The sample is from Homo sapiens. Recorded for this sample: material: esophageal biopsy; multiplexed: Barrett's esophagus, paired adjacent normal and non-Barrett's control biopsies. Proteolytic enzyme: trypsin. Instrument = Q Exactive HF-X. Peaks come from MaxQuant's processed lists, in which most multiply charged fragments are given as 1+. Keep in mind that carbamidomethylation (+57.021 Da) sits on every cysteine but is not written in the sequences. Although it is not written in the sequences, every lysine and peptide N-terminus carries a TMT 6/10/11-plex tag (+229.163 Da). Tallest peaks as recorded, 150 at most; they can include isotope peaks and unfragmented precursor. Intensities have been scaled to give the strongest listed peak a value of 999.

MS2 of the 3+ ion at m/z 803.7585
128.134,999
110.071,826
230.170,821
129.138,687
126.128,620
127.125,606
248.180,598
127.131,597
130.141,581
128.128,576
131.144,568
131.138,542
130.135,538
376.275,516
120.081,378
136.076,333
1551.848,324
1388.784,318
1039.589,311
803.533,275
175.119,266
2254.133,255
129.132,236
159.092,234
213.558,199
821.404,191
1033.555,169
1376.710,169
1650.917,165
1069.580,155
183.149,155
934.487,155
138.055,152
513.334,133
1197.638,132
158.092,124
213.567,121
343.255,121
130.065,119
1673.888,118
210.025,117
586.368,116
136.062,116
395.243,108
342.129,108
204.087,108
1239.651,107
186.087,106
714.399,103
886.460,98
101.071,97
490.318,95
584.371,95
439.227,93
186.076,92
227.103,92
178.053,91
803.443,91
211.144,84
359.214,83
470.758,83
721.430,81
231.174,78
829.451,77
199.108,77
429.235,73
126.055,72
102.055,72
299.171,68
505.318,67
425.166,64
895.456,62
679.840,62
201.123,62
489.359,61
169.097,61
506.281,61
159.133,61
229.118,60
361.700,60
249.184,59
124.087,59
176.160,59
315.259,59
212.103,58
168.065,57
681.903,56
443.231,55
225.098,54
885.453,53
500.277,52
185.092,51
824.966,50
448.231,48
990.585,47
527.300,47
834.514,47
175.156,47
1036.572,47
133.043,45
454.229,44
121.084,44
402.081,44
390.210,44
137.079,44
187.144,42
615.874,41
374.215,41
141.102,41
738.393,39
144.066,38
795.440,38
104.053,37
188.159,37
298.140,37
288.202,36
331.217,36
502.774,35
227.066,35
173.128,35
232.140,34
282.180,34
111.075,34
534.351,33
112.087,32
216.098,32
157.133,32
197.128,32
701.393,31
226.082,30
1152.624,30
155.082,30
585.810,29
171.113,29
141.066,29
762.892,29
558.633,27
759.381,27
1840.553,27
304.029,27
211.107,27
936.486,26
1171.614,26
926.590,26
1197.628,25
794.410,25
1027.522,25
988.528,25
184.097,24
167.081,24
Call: EFWEIVHSFTDEQKR
Probability: 99%
PTMs: only the fixed ones
Calculated monoisotopic mass: 2408.2530 Da
Error: +0.3 ppm
Cleavages seen: 9 of 14
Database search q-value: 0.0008
Source protein: Ubiquitin-protein ligase E3A (UBE3A, Q05086)
Residues: 789-803
Neutral mass: 2408.254 Da
Order taken from the database: W3-E4, F9-D11, E12-K14
Assignments:
ion	m/z
immonium Q	101.07
immonium E	102.06
immonium H	110.07
immonium H 13C	111.08
immonium R-NH3	112.09
immonium F	120.08
immonium F 13C	121.08
reporter ion	126.13
reporter ion	127.13
reporter ion	127.13
reporter ion	128.13
reporter ion	128.13
reporter ion	129.13
reporter ion	129.14
reporter ion	130.14
reporter ion	130.14
reporter ion	131.14
reporter ion	131.14
y1-NH3	158.09
immonium W	159.09
y1	175.12
intact tag	230.17
intact tag 13C	231.17
a1	331.22
b1	359.21
y4++	395.24
b2	506.28
b7++	585.81
y10++	738.39
b4	821.40
b5	934.49
y6-NH3	988.53
b6	1033.56
y7	1152.62
y8	1239.65
y9	1376.71